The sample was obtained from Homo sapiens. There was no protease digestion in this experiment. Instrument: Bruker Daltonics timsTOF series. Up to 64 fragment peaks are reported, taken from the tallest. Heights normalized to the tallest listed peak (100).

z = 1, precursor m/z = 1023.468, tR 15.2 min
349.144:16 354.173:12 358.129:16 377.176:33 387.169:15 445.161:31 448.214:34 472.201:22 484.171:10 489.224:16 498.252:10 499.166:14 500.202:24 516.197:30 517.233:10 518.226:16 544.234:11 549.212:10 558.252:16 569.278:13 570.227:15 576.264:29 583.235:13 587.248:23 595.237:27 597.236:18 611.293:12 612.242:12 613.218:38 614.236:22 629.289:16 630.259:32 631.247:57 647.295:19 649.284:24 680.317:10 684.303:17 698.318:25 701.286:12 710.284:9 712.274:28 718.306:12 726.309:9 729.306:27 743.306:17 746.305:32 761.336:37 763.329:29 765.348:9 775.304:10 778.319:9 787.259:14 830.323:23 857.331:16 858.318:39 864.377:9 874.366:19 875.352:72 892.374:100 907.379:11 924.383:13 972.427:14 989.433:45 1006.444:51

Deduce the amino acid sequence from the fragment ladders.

The precursor's neutral mass is 1022.461 Da, given m/z 1023.468 and charge 1+.

y ions, from the C-terminus, starting at water plus a proton (19.018):
y? 489.224: +470.206 = a stretch of undetermined residues
y? 576.264: +87.040 = S
y? 647.295: +71.031 = A
y? 761.336: +114.041 = N
y? 924.383: +163.047 = Y
What remains between the final y ion and the whole peptide (MH+)? 99.08 = V

b series, N-terminal residue first, counted from a proton (1.007):
b? 377.176: +376.169 = a stretch of undetermined residues
b? 448.214: +71.038 = A
b? 649.284: +201.070 = perhaps N + S (order unknown)
b? 763.329: +114.045 = N
b? 892.374: +129.045 = E
Step from the last b ion to MH+ less water: 113.08 = L/I

Between the cleavages of b 649.284 and y 489.224, by the precursor mass: 114.03 = N

For the matched peptide, VYNASNNEL, the calculated mass is 1022.467 Da. Caveat: nothing in these steps tells L from I.

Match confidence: very high, 99%
Fragment ions: 489.22 y4, 576.26 y5 +S, 647.30 y6 +A, 761.34 y7 +N, 924.38 y8 +Y, 377.18 b3 +VYN, 448.21 b4 +A, 649.28 b6 +SN, 763.33 b7 +N, 892.37 b8 +E, 472.20 y4-17, 558.25 y5-18, 629.29 y6-18, 630.26 y6-17, 743.31 y7-18, 907.38 y8-17, 517.23 b5-18, 518.23 b5-17, 746.31 b7-17, 874.37 b8-18, 875.35 b8-17, 864.38 a8, 1006.44 precursor-17, 349.14 internal YNA, 358.13 internal NNE, 445.16 internal SNNE